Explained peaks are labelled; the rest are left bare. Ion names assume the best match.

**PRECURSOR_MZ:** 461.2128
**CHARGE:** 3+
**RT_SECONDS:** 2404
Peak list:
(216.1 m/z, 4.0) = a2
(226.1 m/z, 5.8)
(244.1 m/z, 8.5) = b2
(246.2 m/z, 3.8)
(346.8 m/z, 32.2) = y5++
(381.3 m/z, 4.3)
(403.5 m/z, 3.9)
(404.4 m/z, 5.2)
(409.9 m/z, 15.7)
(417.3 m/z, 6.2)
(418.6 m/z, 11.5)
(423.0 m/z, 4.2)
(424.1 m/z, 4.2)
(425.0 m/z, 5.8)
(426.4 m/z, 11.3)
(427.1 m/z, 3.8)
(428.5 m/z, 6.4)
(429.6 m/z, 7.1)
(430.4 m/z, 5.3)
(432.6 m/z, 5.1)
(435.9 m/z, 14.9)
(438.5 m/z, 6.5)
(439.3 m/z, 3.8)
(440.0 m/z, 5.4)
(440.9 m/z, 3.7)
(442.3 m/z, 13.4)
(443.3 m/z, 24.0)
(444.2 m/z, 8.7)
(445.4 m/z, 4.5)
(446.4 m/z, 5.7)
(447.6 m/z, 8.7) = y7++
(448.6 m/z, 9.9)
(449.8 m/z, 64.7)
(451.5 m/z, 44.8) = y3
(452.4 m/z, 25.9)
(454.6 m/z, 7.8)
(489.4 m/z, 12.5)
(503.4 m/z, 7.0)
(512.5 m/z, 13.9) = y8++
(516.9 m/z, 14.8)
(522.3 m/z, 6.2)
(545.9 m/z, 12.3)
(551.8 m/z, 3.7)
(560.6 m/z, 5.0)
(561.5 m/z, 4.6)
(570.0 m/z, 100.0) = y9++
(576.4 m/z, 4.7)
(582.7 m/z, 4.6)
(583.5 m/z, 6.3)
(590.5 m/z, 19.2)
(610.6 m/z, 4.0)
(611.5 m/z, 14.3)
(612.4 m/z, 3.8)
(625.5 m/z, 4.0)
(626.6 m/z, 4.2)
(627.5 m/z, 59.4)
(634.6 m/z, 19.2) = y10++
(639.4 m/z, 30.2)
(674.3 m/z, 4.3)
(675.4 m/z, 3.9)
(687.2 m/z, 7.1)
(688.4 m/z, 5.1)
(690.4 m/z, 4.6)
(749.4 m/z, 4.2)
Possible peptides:
1) NEDESDIKFER: near certain, 99%
Modifications: none; Chemical formula: C57H88N16O24; Calculated mass: 1380.6157 Da; Error: +0.6 ppm; Share of listed intensity explained: 29%; Cleavages seen: 6 of 10; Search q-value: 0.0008; From protein: Anaerobic ribonucleoside triphosphate reductase (nrdD, Q18CJ6); Position in protein: 743-753; Taxon: Clostridioides difficile; Neutral mass: 1380.617 Da; Residues the ladder does not order: S5-D6, I7-K8, F9-R11

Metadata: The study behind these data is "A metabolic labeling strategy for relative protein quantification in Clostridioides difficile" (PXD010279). Derived from Clostridioides difficile 630. The study establishes 15N metabolic labeling for relative protein quantification in Clostridioides difficile 630Δerm. Cytosolic proteomes of cells grown in complex medium (BHI) and two minimal media (CDMM, CDCM), harvested in late exponential and early stationary phase in biological triplicates, were spiked with a 15N-labelled heavy standard and compared with label-free quantification (NSAF, LFQ). Cytosolic protein from sonicated cells, 14N sample mixed 1:1 with 15N heavy standard, SDS-PAGE with 10 gel slices, in-gel trypsin digestion, iRT peptides; nanoLC C18 80 min gradient, LTQ Orbitrap Velos Pro, top-20 DDA. Conditions of this sample: strain: 630Δerm; material: cells; extract: cytosolic protein fraction; medium: brain heart infusion (BHI) complex medium; time: late exponential phase; internal standard: 15N-labelled cells grown on 15N-CDCM. Protease: trypsin. Which instrument and fragmentation? LTQ Orbitrap Velos and CID. Expect fragment mass errors of up to 0.5 m/z.